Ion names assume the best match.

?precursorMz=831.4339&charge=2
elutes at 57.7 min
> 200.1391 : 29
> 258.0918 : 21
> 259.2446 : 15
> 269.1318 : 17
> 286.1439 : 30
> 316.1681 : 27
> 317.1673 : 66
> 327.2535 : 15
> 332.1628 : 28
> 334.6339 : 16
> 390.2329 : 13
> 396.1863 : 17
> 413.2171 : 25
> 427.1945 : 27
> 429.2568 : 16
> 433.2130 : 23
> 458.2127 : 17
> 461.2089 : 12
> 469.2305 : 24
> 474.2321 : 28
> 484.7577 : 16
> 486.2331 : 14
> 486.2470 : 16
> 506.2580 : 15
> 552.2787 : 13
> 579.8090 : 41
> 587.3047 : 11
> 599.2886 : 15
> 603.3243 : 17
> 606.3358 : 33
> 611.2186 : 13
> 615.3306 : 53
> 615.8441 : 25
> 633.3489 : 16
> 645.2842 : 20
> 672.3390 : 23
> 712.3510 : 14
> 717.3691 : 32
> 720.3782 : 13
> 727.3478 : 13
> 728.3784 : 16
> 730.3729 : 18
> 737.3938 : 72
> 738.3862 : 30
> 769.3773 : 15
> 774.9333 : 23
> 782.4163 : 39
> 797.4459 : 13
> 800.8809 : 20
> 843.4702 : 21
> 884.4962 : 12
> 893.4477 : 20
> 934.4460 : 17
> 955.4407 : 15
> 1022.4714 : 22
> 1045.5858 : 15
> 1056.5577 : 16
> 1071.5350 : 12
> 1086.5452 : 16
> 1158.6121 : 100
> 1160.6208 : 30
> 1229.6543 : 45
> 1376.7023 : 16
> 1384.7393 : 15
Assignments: 390.2329 -> y_3; 730.3729 -> y_6; 843.4702 -> y_7; 1158.6121 -> y_10; 579.8090 -> y_10++; 1229.6543 -> y_11; 615.3306 -> y_11++; 1376.7023 -> y_12; 737.3938 -> y_13++; 286.1439 -> b_3; 433.2130 -> b_4; 672.3390 -> b_7; 712.3510 -> y_6-H2O; 606.3358 -> y_11-H2O++; 728.3784 -> y_13-H2O++; 486.2331 -> b_5-H2O; 316.1681 -> int PFA; 332.1628 -> int SPF; 413.2171 -> int PFAP
Ranked matches: {"TSPFAPAFLQPDDKK": 0.99}
Mods: none | Elemental formula: C77H116N18O23 | Mass error: +4.3 ppm | Share of listed intensity explained: 41% | From protein: Microtubule-associated protein 2 (MAP2, P11137) | Location: 337-351 | Organism: Homo sapiens | Neutral mass: 1660.853 Da | Cleavage: one end was not made by the enzyme | Stretches of unproven order: T1-S2, P6-A7, Q10-D12, D13-K15

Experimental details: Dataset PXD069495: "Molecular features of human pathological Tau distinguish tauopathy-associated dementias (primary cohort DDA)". Taxon: Homo sapiens. Sample conditions: material: cerebral cortex; clinical group: chronic traumatic encephalopathy; extract: sarkosyl-insoluble fraction. Digestion: trypsin. The spectra were recorded on timsTOF Pro.